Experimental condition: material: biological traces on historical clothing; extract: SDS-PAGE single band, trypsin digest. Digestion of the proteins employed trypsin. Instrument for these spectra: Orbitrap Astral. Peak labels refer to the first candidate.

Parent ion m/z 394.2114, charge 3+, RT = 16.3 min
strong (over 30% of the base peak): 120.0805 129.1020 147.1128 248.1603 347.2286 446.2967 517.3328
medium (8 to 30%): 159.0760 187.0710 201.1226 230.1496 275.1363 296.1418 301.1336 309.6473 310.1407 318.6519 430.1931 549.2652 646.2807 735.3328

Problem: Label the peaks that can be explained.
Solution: 147.11 = y1; 248.16 = y2; 347.23 = y3; 446.30 = y4; 517.33 = y5; 187.07 = b2; 430.19 = b4; 735.33 = b7; 129.10 = y1-18; 230.15 = y2-18; 646.28 = b6-18; 159.08 = a2; 201.12 = VT internal; 120.08 = immonium F

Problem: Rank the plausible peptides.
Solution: GEKDFSAVVTK - 0.99

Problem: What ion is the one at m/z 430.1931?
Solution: You are looking at b4 at m/z 430.1931, which corresponds to the first 4 residues (GEKD), charge 1+.

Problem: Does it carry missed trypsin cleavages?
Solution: It contains 1, located after K3.

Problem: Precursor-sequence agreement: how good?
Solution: By calculation the m/z is 394.2118, which means an error of -1.0 ppm.

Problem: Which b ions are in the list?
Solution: b2, b4 and b7.